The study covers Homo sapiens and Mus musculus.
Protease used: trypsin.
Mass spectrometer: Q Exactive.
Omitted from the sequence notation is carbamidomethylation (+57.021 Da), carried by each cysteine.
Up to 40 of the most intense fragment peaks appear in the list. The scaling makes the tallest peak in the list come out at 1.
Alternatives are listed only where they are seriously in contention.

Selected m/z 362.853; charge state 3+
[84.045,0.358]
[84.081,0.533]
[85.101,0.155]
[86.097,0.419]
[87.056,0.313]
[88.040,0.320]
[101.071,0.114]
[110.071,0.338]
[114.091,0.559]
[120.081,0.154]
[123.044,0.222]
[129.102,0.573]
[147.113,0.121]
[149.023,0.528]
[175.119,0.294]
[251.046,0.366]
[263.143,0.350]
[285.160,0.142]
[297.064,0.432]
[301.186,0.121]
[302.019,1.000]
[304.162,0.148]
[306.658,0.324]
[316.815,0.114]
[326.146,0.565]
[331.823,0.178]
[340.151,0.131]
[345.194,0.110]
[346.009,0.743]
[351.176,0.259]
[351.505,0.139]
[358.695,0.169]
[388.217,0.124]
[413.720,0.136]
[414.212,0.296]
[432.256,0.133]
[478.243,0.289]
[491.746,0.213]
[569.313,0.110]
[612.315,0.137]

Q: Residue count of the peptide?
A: 8 residues in total.

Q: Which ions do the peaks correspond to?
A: 175.119 = y1 +R, 304.162 = y2 +E, 432.256 = y3 +K, 569.313 = y4 +H, 285.160 = y4 2+, 358.695 = y5 2+ +F, 413.720 = y6-H2O 2+, 414.212 = y6-NH3 2+, 478.243 = y7-NH3 2+, 87.056 = a1, 84.045 = immonium E-H2O, 84.081 = immonium K-NH3, 101.071 = immonium Q, 110.071 = immonium H, 120.081 = immonium F

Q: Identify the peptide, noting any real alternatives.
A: NQQFHKER
Certainty: 0.99
Alternatives: none found

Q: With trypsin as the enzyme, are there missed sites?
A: The sequence shows 1: after K6.

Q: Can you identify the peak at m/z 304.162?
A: The peak at m/z 304.162 is y2: the last 2 residues (ER), charge 1+.

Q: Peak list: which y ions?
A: y1, y2, y3, y4 and y5.